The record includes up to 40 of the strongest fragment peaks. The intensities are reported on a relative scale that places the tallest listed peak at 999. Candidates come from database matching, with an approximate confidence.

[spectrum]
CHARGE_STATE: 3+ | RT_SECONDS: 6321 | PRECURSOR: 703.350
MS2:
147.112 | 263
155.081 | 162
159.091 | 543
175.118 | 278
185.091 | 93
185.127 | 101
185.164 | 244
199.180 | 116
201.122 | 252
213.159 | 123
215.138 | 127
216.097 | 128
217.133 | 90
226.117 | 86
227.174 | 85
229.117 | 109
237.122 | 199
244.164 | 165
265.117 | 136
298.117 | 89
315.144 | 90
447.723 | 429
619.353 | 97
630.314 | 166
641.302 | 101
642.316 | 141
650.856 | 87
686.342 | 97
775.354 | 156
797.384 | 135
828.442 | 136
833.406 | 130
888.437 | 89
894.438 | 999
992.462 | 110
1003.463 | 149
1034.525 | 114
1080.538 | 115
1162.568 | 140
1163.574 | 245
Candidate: VLWQGTDDLSVPGVEHEAR (confidence 90%)
Chemical formula: C92H142N26O31 | Bond coverage: 6 of 18 | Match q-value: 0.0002 | Source protein: Retinal rod rhodopsin-sensitive cGMP 3',5'-cyclic phosphodiesterase subunit delta (PDE6D, A0A671X9Q1) | Organism: Sparus aurata | Precursor neutral mass: 2107.028 Da | Order taken from the database: V1-L2, W3-L9, S10-V11, G13-V14, E15-A18
What each peak is: 175.118: y1 +R; 641.302: y5; 797.384: y7 +GV; 894.438: y8 +P; 447.723: y8^2; 1080.538: y10 +SV; 213.159: b2 +VL; 185.164: a2; 155.081: PG internal; 201.122: LS internal; 229.117: DL internal; 315.144: WQ internal; 159.091: imm(W)

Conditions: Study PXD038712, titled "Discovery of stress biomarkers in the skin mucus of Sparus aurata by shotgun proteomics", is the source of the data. Material from Sparus aurata was analysed. The digesting enzyme was trypsin. Spectrometer: Q Exactive.